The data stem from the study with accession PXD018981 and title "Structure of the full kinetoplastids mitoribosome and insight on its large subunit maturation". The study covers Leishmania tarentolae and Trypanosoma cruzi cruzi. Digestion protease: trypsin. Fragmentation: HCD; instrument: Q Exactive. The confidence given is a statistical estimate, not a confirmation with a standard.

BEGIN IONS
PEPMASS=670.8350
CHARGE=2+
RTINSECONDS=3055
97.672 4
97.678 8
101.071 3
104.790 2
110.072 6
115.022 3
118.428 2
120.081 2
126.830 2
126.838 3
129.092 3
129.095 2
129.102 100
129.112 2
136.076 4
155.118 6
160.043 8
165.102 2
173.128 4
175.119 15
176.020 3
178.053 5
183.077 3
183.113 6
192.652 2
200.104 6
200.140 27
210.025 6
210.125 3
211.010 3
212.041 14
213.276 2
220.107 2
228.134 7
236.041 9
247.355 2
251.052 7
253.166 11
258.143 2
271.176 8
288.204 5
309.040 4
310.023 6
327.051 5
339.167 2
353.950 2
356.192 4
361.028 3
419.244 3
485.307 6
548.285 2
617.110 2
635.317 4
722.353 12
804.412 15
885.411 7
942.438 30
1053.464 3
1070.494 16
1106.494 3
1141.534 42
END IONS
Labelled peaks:
y10	1141.534
y8	942.438
b2	200.140
y9	1070.494
y1	175.119
y6	722.353
b3-H2O	253.166
b3	271.176
y7	885.411
internal AQ	200.104
b2-NH3	183.113
y2	288.204
y5	635.317
immonium Y	136.076
immonium Q	101.071
b10	1053.464
y3	419.244
y4	548.285
immonium R	129.112
Ranked matches:
  AKAQGYSSEMLR [99%]
Chemical formula: C56H93N17O19S
Theoretical neutral mass: 1339.6554 Da
Mass error: +0.0 ppm
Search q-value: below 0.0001
Protein: Uncharacterized protein (LtaPh_2808600, A0A640KKI8)
Protein positions: 467-478
Observed mass: 1339.655 Da